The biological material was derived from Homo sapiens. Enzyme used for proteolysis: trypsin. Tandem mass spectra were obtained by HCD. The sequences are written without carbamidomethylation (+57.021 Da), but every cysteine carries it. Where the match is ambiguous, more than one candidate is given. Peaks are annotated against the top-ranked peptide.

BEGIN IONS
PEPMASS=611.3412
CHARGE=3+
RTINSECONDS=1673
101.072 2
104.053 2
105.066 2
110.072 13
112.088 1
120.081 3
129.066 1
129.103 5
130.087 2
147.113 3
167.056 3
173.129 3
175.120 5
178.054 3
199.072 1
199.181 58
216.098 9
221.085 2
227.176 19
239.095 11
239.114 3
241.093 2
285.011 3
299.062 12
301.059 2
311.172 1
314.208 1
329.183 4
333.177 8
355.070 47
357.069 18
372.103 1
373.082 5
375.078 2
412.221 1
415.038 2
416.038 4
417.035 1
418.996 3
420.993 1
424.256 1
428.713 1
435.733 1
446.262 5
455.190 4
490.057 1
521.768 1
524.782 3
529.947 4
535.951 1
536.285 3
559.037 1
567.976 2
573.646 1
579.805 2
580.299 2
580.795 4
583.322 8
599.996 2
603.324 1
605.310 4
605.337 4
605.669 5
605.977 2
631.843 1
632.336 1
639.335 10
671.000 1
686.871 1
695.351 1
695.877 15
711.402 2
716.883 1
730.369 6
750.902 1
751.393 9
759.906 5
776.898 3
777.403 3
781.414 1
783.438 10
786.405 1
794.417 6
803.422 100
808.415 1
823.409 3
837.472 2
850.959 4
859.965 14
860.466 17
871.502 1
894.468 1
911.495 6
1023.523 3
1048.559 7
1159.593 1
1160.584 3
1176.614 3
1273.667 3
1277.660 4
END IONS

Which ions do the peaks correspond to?
  147.11 y1
  333.18 y3
  446.26 y4
  583.32 y5
  783.44 y7
  911.50 y8
  1048.56 y9
  524.78 y9 2+
  1176.61 y10
  1277.66 y11
  639.34 y11 2+
  695.88 y12 2+
  759.91 y13 2+
  803.42 y14 2+
  535.95 y14 3+
  859.97 y15 2+
  573.65 y15 3+
  227.18 b2
  314.21 b3
  129.10 y1-H2O
  130.09 y1-NH3
  894.47 y8-NH3
  1159.59 y10-NH3
  579.81 y10-H2O 2+
  580.30 y10-NH3 2+
  686.87 y12-H2O 2+
  750.90 y13-H2O 2+
  751.39 y13-NH3 2+
  794.42 y14-H2O 2+
  850.96 y15-H2O 2+
  424.26 b4-H2O
  199.18 a2
  605.34 precursor-H2O 3+
  605.67 precursor-NH3 3+
  216.10 int SQ
  311.17 int LSQ-H2O
  329.18 int LSQ
  101.07 Q immonium
  110.07 H immonium
  860.47 y15 2+ 13C

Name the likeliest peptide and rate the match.
LLSQLTQHQSIHIGEK [99%]